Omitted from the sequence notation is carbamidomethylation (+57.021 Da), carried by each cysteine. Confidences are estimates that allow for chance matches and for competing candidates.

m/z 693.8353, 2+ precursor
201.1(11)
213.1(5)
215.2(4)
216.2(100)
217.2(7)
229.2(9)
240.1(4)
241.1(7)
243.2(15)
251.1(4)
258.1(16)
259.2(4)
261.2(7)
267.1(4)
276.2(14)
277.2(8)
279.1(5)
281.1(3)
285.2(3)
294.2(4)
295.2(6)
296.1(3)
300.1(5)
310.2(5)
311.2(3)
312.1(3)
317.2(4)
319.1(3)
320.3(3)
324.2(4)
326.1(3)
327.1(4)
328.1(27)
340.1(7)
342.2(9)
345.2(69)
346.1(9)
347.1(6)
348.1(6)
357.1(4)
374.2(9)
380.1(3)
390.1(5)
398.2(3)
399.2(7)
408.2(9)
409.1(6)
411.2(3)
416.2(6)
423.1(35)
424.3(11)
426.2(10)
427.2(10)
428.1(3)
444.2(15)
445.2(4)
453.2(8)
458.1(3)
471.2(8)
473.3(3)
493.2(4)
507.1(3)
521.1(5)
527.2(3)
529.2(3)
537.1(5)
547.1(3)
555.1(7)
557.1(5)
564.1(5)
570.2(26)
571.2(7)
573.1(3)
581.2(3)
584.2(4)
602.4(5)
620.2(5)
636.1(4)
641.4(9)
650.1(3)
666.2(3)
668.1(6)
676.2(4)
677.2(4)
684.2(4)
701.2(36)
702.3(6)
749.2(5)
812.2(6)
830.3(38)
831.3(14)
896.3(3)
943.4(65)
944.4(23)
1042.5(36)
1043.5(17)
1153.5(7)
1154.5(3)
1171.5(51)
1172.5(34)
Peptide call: SQEVLEMFFEK [firm]
Mods: none; Formula: C63H95N13O20S; Theoretical neutral mass: 1385.6537 Da; Order not shown by the fragments: S1-Q2, E10-K11
Peak labels:
b2: 216.2
y2-H2O: 258.1
y2: 276.2
a3: 317.2
b3-H2O: 327.1
b3-NH3: 328.1
y5-H2O++: 342.2
b3: 345.2
a4: 416.2
y3: 423.1
y3 isotope: 424.3
b4-H2O: 426.2
b4-NH3: 427.2
b4-NH3 isotope: 428.1
b4: 444.2
b4 isotope: 445.2
a5: 529.2
y4: 570.2
y4 isotope: 571.2
y10-H2O++: 641.4
y5-NH3: 684.2
y5: 701.2
y5 isotope: 702.3
y6: 830.3
y6 isotope: 831.3
y7: 943.4
y7 isotope: 944.4
y8: 1042.5
y8 isotope: 1043.5
y9-H2O: 1153.5
y9: 1171.5
y9 isotope: 1172.5

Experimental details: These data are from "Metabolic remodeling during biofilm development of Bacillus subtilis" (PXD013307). The sample comes from Bacillus subtilis subsp. subtilis NCIB 3610 = ATCC 6051 = DSM 10. Sample details: strain: NCIB 3610; material: pellicle biofilm cells; time: 32 h. Proteolysis was carried out with trypsin. The method of fragmentation was HCD. Fragment m/z values are accurate only to about 0.5.